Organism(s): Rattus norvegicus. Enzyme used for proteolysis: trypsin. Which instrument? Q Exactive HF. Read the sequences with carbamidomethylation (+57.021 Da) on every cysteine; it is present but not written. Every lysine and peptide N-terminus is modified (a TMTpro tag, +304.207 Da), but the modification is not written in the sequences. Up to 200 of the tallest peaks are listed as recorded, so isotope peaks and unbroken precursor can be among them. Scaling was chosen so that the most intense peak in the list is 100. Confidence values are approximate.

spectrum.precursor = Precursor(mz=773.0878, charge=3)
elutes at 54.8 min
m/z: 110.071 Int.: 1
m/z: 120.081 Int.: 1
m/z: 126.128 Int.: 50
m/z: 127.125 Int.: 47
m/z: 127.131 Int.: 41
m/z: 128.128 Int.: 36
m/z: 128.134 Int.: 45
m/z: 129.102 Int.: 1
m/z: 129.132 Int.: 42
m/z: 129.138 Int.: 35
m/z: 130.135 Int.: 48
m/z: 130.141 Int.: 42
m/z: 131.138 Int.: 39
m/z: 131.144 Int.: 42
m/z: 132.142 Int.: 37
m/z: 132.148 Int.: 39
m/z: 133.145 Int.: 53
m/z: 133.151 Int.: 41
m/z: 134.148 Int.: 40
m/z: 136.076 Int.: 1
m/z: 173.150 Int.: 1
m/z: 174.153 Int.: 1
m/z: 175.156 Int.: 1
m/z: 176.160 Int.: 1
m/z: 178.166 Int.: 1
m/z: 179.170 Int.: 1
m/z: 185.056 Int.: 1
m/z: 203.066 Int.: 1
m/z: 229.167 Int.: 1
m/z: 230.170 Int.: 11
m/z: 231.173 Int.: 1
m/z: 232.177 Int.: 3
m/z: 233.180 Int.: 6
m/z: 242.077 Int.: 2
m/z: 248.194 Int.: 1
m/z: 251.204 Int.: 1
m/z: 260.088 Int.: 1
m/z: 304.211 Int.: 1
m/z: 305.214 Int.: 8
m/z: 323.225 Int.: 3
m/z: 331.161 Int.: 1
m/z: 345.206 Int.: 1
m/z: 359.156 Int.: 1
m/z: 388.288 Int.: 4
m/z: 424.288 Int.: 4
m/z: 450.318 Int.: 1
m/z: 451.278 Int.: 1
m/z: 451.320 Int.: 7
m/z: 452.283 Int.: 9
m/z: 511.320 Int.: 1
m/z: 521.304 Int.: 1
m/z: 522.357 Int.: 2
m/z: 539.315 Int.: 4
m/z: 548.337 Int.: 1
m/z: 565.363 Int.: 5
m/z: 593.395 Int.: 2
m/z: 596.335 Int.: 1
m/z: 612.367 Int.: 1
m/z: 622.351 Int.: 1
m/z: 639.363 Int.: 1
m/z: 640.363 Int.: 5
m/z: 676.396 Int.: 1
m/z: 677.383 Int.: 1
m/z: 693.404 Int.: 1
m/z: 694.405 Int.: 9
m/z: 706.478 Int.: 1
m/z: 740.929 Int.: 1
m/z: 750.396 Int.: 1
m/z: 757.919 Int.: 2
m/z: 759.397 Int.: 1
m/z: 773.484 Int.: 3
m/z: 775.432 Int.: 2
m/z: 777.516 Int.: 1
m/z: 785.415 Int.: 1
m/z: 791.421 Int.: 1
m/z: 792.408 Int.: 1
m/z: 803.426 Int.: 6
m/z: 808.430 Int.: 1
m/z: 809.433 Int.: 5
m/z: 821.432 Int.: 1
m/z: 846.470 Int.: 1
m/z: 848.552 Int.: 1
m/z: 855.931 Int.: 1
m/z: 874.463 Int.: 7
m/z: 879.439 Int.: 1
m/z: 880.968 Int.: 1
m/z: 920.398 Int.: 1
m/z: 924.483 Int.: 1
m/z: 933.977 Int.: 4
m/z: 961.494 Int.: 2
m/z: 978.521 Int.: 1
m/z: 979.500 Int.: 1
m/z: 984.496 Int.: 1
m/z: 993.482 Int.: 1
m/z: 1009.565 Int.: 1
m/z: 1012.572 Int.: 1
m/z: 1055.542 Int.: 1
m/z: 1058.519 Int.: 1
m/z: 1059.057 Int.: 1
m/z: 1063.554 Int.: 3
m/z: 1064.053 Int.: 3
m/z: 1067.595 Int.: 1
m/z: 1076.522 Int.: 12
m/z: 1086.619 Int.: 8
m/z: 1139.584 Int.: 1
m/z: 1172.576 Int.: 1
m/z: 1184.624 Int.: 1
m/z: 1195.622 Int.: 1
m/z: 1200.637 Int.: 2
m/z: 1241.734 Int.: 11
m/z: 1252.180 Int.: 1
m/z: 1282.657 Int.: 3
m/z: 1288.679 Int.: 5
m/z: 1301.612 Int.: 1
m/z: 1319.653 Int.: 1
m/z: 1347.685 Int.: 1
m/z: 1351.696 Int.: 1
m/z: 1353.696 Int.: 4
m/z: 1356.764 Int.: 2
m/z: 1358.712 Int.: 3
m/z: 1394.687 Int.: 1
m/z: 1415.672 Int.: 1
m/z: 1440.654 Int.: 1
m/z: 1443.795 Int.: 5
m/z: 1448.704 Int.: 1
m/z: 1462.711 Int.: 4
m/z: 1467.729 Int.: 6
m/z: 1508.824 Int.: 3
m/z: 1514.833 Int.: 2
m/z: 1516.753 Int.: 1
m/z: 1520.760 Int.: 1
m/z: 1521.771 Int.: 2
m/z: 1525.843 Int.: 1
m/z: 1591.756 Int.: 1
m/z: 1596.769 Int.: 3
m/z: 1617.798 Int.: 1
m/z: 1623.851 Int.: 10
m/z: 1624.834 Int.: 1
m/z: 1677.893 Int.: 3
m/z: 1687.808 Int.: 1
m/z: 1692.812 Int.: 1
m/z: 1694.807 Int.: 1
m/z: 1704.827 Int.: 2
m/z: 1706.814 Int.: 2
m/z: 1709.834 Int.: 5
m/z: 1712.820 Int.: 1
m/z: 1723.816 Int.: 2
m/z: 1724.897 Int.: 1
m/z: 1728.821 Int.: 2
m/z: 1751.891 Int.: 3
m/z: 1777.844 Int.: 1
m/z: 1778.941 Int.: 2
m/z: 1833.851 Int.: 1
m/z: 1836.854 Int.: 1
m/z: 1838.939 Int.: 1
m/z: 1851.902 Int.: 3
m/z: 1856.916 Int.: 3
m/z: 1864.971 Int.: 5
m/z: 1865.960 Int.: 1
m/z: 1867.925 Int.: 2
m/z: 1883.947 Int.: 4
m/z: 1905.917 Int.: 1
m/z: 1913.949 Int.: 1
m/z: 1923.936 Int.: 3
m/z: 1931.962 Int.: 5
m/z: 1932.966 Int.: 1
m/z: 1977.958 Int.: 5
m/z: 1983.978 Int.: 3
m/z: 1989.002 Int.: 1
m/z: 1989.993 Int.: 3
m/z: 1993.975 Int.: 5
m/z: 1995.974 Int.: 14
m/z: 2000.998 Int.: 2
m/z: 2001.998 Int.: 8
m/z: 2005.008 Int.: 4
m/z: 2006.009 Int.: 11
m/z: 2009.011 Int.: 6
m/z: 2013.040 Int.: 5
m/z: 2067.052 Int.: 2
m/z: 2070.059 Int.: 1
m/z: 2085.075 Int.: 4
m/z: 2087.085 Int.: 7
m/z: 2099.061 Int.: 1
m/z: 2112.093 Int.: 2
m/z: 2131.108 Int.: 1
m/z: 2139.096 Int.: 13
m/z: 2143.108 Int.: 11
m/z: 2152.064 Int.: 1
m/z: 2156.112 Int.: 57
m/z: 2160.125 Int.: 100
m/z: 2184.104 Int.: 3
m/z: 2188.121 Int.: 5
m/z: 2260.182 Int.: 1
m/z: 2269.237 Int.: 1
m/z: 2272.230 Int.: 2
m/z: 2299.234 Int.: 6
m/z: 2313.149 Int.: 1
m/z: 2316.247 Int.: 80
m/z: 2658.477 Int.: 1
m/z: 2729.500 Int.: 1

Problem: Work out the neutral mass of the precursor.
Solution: Result 2316.242 Da; calc: (m/z − 1.00728) × 3.

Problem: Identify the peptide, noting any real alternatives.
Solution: FSTYASDKDENK
Assignment confidence: confident

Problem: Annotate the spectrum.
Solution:
y1 +K: 451.320
y2 +N: 565.363
y3 +E: 694.405
y4 +D: 809.433
y5 +K: 1241.734
y6 +D: 1356.764
y7 +S: 1443.795
y8 +A: 1514.833
y8 2+: 757.919
y9 +Y: 1677.893
y10 +T: 1778.941
b1 +F: 452.283
b2 +S: 539.315
b3 +T: 640.363
b4 +Y: 803.426
b5 +A: 874.463
b6 +S: 961.494
b7 +D: 1076.522
b8 +K: 1508.824
b9 +D: 1623.851
b11 2+ +EN: 933.977
y2-NH3: 548.337
y3-H2O: 676.396
y3-NH3: 677.383
y4-H2O: 791.421
y4-NH3: 792.408
y10-H2O 2+: 880.968
y11-H2O 2+: 924.483
b2-H2O: 521.304
b3-H2O: 622.351
b4-H2O: 785.415
b7-H2O: 1058.519
a1: 424.288
a2: 511.320
a3: 612.367
a4: 775.432
a5: 846.470
internal SDKD: 750.396
immonium F: 120.081
immonium Y: 136.076
cleaved tag: 305.214
tag reporter: 126.128
tag reporter: 127.125
tag reporter: 127.131
tag reporter: 128.128
tag reporter: 128.134
tag reporter: 129.132
tag reporter: 129.138
tag reporter: 130.135
tag reporter: 130.141
tag reporter: 131.138
tag reporter: 131.144
tag reporter: 132.142
tag reporter: 132.148
tag reporter: 133.145
tag reporter: 133.151
tag reporter: 134.148

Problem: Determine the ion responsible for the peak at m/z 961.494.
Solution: Assignment for m/z 961.494: b6, i.e. the first 6 residues (FSTYAS), charge 1+.